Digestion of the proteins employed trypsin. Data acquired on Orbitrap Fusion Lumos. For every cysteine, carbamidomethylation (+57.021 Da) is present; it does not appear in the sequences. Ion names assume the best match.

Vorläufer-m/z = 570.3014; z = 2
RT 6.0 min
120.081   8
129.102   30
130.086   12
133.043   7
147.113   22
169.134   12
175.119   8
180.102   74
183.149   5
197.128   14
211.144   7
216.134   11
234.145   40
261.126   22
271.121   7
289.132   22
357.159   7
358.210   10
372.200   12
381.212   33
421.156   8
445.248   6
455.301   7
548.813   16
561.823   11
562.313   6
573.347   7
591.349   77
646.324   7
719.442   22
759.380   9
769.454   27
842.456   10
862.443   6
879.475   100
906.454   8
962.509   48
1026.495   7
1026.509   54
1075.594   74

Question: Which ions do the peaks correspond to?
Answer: 147.113: y1 +K, 234.145: y2 +S, 381.212: y3 +F, 591.349: y5 +PI, 719.442: y6 +K, 879.475: y7 +C, 1026.509: y8 +M[Oxidation], 261.126: b2 +LM[Oxidation], 421.156: b3 +C, 759.380: b6 +KPI, 906.454: b7 +F, 129.102: y1-H2O, 130.086: y1-NH3, 216.134: y2-H2O, 862.443: y7-NH3, 962.509: y8-CH4SO, 197.128: b2-CH4SO, 357.159: b3-CH4SO, 842.456: b7-CH4SO, 183.149: int. PI-CO, 211.144: int. PI, 289.132: int. CK, 358.210: int. PIF, 120.081: immonium F, 133.043: immonium C(cam)

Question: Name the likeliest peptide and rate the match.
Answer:
- LM[Oxidation]CKPIFSK	very strong

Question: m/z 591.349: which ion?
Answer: The ion y5 accounts for m/z 591.349: the last 5 residues (PIFSK), charge 1+.

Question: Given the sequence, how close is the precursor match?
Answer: Against the calculated m/z of 570.3012, the error is +0.3 ppm.